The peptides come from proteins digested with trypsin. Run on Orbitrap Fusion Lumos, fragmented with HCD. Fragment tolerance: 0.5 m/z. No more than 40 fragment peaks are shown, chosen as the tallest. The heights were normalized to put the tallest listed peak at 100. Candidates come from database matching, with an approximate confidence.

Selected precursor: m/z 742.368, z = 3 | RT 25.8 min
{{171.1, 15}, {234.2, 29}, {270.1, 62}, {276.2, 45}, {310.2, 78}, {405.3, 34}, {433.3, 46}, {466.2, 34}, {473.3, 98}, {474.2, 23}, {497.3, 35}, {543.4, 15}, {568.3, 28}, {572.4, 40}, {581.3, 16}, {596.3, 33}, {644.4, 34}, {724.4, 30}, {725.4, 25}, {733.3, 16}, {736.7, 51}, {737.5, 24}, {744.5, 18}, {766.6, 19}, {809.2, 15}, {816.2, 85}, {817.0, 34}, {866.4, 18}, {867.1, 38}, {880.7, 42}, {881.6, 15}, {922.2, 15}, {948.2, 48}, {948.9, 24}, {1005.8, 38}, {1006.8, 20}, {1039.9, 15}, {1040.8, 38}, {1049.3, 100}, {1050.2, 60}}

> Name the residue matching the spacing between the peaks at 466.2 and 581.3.
The interval measures 115.1 and matches aspartate (D), residue mass 115.0.

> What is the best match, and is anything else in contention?
  KSDYTPSRPVTNQGIDTMSK: 99%

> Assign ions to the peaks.
234.2 is y2, 466.2 is y4, 497.3 is y9^2, 581.3 is y5, 733.3 is y7-18, 736.7 is precursor-18^3, 766.6 is b14^2, 816.2 is y15^2, 866.4 is y16^2, 880.7 is b16^2, 922.2 is b17-18^2, 948.2 is y17^2, 1005.8 is y18^2, 1039.9 is b19^2 or y19-18^2, 1049.3 is y19^2

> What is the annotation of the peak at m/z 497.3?
The peak at m/z 497.3 is the ion y9^2, which here means the last 9 residues (NQGIDTMSK), charge 2+.

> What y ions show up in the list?
y2, y4, y5, y9, y15, y16, y17, y18 and y19.

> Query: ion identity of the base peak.
The signal at m/z 1049.3 corresponds to y19^2, namely the last 19 residues (SDYTPSRPVTNQGIDTMSK), charge 2+.

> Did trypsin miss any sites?
1 missed, following K1.